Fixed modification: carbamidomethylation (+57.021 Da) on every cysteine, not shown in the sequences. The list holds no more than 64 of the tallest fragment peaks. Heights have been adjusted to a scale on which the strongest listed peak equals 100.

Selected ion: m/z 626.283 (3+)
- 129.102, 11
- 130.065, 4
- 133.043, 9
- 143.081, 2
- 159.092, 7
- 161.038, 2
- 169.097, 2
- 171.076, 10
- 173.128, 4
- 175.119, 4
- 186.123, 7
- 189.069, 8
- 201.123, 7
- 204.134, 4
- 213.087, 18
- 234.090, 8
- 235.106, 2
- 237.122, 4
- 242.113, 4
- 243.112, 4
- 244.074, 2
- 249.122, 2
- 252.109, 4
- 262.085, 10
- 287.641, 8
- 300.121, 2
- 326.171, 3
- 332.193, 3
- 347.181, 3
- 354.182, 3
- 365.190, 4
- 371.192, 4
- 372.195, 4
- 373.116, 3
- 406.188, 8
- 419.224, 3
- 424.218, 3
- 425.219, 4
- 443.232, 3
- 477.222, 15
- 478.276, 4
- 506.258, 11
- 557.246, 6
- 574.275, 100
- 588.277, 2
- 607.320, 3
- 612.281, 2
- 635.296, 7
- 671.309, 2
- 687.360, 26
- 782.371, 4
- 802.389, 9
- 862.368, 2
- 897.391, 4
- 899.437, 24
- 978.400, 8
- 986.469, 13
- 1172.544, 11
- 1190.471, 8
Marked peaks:
175.119 → y(1)
406.188 → y(3)
477.222 → y(4)
574.275 → y(5)
287.641 → y(5)++
687.360 → y(6)
802.389 → y(7)
899.437 → y(8)
986.469 → y(9)
1172.544 → y(10)
262.085 → b(2)
978.400 → b(8)
1190.471 → b(10)
557.246 → y(5)-NH3
244.074 → b(2)-H2O
373.116 → b(3)-H2O
133.043 → a(1)
234.090 → a(2)
169.097 → internal-PA
186.123 → internal-GK
213.087 → internal-PD
326.171 → internal-PDI
159.092 → immonium W
First choice: CTEEGKWSPDIPACAR (secure)
Share of listed intensity explained: 68% | Measured neutral mass: 1875.827 Da | Order not shown by the fragments: C1-T2, E3-K6, C14-A15

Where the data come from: Protein digestion was performed with trypsin. MS instrument: Q Exactive Plus.